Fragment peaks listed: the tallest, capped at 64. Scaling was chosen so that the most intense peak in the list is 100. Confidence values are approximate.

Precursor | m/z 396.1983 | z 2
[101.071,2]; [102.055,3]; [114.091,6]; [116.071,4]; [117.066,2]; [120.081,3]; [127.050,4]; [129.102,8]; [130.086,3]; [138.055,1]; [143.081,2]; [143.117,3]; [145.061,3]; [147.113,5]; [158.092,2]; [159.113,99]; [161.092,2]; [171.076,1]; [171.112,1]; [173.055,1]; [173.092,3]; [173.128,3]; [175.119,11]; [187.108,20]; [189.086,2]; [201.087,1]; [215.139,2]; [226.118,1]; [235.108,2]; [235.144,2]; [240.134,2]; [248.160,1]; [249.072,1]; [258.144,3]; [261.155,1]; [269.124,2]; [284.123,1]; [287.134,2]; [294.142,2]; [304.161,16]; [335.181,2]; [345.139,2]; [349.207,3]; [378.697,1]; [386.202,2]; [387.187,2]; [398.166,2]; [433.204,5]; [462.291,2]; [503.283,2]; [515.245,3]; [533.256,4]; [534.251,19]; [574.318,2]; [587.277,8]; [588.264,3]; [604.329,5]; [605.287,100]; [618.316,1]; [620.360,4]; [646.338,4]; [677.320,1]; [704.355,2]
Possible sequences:
  SVATEER | secure, 99%
Error: -0.1 ppm | Explained intensity: 73% | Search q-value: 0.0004 | Stretches of unproven order: none
Fragment ions: 605.287 y5, 159.113 a2, 187.108 b2, 534.251 y4, 304.161 y2, 175.119 y1, 587.277 y5-H2O, 433.204 y3, 258.144 b3, 173.092 int. AT, 588.264 y5-NH3, 143.117 int. VA-CO, 102.055 imm. E, 287.134 y2-NH3, 158.092 y1-NH3, 294.142 y5-H2O(2+), 240.134 b3-H2O, 704.355 y6, 171.112 int. VA

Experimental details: Sample species: Homo sapiens. Sample details: material: right atrium biopsy; clinical group: mitral valve regurgitation; fraction: 5. The digesting enzyme was trypsin. Acquisition details: instrument Q Exactive, fragmentation HCD.